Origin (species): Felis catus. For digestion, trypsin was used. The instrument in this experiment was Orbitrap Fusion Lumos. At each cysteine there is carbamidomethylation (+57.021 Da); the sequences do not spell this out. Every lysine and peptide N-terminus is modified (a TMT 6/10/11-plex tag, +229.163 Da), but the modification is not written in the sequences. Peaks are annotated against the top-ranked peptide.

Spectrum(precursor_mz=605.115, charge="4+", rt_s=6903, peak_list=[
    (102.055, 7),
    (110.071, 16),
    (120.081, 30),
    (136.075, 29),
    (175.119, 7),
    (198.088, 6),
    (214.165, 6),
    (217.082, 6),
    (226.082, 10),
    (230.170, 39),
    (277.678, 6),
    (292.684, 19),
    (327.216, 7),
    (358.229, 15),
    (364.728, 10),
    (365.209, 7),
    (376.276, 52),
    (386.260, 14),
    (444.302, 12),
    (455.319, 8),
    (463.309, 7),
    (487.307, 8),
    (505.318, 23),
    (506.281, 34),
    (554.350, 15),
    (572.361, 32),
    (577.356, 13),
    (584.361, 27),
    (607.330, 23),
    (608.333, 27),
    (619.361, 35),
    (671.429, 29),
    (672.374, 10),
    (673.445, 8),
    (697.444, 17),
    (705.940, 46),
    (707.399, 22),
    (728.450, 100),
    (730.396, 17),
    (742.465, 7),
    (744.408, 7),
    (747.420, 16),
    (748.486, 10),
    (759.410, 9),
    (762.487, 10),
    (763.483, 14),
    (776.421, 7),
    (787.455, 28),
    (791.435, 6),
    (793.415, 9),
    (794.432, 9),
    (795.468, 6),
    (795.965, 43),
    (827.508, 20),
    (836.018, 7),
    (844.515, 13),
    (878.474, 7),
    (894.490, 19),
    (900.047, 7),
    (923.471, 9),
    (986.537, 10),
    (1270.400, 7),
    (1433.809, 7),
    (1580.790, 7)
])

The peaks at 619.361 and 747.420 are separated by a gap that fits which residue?
The residue matching the gap of 128.059 is glutamine (Q), residue mass 128.059.

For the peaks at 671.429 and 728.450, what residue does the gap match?
For a gap of 57.021, the match is glycine (G), with residue mass 57.021.

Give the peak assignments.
[(376.276, "y1 +K"), (505.318, "y2 +E"), (619.361, "y3 +N"), (747.420, "y4 +Q"), (894.490, "y5 +F"), (795.965, "y9^2"), (358.229, "b1 +Q"), (572.361, "b3 +LT"), (671.429, "b4 +V"), (728.450, "b5 +G"), (705.940, "b9^2"), (762.487, "b10^2 +I"), (836.018, "b11^2 +F"), (900.047, "b12^2 +Q"), (487.307, "y2-18"), (730.396, "y4-17"), (365.209, "y4-18^2"), (787.455, "y9-17^2"), (554.350, "b3-18"), (455.319, "int. PK"), (584.361, "int. PKE"), (697.444, "int. PKEI"), (844.515, "int. PKEIF"), (102.055, "immonium E"), (120.081, "immonium F"), (230.170, "intact tag")]

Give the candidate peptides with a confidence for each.
#1 QLTVGVPKEIFQNEK | 0.99

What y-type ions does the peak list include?
y1, y2, y3, y4, y5 and y9.